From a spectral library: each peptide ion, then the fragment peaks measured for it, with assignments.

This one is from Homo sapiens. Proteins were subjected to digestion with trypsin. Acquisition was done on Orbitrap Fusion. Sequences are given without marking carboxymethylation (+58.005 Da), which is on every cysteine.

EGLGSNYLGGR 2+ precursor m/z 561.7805
	110.071	0.203
	112.692	0.068
	120.081	0.221
	129.095	0.086
	129.102	1.000
	130.086	0.234
	131.109	0.094
	132.067	0.090
	136.076	0.270 imm(Y)
	147.113	0.276
	173.129	0.109
	173.466	0.449
	175.119	0.235 y1+
	187.073	0.237 b2+
	195.076	0.113
	201.124	0.258
	244.095	0.099
	260.199	0.401
	269.163	0.117
	284.162	0.714
	289.163	0.343 y3+
	302.173	0.649
	373.284	0.212
	402.250	0.322 y4+
	415.257	0.257
	444.308	0.107
	481.724	0.130
	481.937	0.161
	484.210	0.154
	526.909	0.184
	563.779	0.175
	565.314	0.229 y5+
	645.818	0.131
	679.361	0.169 y6+
	766.390	0.227 y7+
	823.416	0.523 y8+
	997.222	0.185
Match confidence: 0.99

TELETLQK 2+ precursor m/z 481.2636
	110.071	0.147
	120.081	0.160
	129.102	0.334 y1-H2O+
	130.086	0.139 y1-NH3+
	136.076	0.102
	140.071	0.214
	147.113	0.241 y1+
	168.066	0.167
	173.129	0.438
	173.495	0.146
	175.119	0.234
	185.093	0.140
	197.129	0.118 internal TL-H2O
	201.124	0.194
	203.103	1.000 a2+
	213.088	0.101 b2-H2O+
	215.139	0.142 internal TL
	231.098	0.647 b2+
	240.135	0.076
	243.136	0.098 internal EL
	257.162	0.143 y2-H2O+
	258.146	0.275 y2-NH3+
	275.173	0.195 y2+
	326.174	0.156 b3-H2O+
	343.202	0.078 internal TLQ
	344.183	0.201 b3+
	388.258	0.125 y3+
	459.689	0.076
	472.277	0.071 y4-NH3+
	473.762	0.246
	489.307	0.288 y4+
	600.341	0.116 y5-H2O+
	614.287	0.083
	618.348	0.344 y5+
	649.358	0.196
	685.318	0.090
	731.437	0.821 y6+
	762.443	0.382
	807.443	0.098
	860.478	0.103 y7+
Match confidence: 0.99

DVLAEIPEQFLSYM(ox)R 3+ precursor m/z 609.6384
	120.081	0.497 imm(F)
	143.046	0.250
	149.004	0.186
	149.026	0.217
	173.495	0.440
	175.120	0.109 y1+
	185.129	0.228
	187.108	0.823 a2+
	199.111	0.107
	201.124	0.103
	215.103	0.526 b2+
	227.104	0.165
	274.121	0.183
	299.065	0.126
	302.116	0.497
	314.172	0.352 internal LAE
	328.189	0.115 b3+
	355.072	0.733
	355.163	0.278 internal PEQ
	385.699	0.107
	459.233	0.117
	502.238	0.102
	508.255	0.351 y4-CH4SO+
	528.270	0.237 b5+
	572.255	0.559 y4+
	593.787	0.187 y9++
	621.341	0.200 y5-CH4SO+
	641.351	0.139 b6+
	673.336	0.126
	685.336	0.242 y5+
	768.415	0.266
	769.402	0.132
	770.391	1.000
	832.410	0.267 y6+
	917.457	0.294
	960.466	0.143 y7+
	1122.567	0.205 y9-CH4SO+
	1123.556	0.137
	1186.571	0.252 y9+
	1187.558	0.164
Match confidence: 0.99

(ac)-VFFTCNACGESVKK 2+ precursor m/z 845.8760
	120.081	0.817 imm(F)
	129.103	0.070 y1-H2O+
	131.300	0.057
	147.113	0.056 y1+
	148.721	0.077
	153.506	0.073
	154.948	0.066
	173.469	1.000
	214.745	0.086
	215.374	0.074
	240.272	0.093
	267.149	0.086
	275.209	0.151 y2+
	289.156	0.479 b2+
	333.839	0.075
	394.165	0.077
	396.193	0.116 internal FFT
	397.202	0.084
	426.636	0.101
	446.876	0.106
	481.824	0.132
	481.901	0.150
	519.267	0.112 b4-H2O+
	628.270	0.151 y11++
	711.964	0.093
	808.392	0.172 y7+
	879.428	0.146 y8+
	993.467	0.142 y9+
	1154.482	0.253 y10+
	1250.612	0.100
	1252.560	0.093
	1255.535	0.399 y11+
	1402.606	0.120 y12+
	1403.603	0.128 y12+ 13C
Match confidence: 0.99